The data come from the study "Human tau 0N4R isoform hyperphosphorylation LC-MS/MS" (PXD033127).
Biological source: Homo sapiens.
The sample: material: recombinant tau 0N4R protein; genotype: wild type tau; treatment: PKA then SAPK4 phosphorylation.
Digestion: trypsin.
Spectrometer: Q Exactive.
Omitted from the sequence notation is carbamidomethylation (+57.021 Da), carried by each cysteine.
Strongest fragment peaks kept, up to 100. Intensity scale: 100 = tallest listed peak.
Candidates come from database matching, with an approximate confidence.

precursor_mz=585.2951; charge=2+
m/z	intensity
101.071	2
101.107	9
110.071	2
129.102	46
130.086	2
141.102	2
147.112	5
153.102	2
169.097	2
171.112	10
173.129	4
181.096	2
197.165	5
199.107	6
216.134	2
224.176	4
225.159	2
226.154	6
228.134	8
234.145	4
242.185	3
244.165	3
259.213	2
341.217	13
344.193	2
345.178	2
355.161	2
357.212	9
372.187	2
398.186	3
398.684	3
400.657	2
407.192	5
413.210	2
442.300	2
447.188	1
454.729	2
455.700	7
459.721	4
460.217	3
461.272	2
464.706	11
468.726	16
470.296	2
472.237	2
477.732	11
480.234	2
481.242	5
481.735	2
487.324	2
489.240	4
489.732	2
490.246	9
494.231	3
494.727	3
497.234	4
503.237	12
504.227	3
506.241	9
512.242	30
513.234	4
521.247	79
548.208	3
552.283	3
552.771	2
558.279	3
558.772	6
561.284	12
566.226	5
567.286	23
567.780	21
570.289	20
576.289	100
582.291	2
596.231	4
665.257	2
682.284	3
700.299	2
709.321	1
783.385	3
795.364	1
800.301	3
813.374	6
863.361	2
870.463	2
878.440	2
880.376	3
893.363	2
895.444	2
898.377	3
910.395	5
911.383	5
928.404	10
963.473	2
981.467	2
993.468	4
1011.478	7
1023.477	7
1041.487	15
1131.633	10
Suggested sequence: not identified